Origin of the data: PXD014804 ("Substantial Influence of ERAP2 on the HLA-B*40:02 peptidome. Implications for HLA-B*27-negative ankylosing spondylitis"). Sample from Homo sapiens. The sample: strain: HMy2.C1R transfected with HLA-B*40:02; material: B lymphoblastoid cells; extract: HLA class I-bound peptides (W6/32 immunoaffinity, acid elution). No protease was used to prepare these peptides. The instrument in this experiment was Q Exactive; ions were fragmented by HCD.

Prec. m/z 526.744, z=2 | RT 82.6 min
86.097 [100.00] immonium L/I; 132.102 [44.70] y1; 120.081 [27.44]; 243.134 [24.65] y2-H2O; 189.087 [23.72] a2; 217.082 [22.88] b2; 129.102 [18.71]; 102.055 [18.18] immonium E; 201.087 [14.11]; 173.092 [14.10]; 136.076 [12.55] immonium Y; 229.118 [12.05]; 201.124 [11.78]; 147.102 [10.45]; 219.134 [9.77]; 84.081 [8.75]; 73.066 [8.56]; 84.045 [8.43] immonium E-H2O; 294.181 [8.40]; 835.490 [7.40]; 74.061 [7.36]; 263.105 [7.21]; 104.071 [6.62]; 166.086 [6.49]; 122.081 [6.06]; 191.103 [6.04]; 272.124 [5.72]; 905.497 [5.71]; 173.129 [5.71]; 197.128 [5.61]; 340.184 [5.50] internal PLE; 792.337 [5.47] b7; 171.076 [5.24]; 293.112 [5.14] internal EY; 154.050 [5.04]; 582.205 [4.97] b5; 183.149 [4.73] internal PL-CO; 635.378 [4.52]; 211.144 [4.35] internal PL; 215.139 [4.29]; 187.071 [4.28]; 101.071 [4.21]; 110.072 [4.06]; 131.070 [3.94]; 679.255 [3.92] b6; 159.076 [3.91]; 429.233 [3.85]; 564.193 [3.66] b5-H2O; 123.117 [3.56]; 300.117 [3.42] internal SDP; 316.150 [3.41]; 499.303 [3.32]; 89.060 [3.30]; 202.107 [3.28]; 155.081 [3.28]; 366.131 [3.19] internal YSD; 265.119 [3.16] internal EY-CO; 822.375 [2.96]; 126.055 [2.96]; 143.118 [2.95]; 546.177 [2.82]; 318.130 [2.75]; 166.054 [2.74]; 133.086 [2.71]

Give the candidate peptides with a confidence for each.
SEYSDPLEL (very high)

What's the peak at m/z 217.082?
Peak m/z 217.082 -> b2: the first 2 residues (SE), charge 1+.

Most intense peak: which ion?
That's immonium L/I at m/z 86.097, in other words the immonium ion of leucine or isoleucine.

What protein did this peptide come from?
Leukocyte immunoglobulin-like receptor subfamily A member 2 (LILRA2, Q8N149), residues 106 to 114.

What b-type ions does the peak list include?
b2, b5, b6 and b7.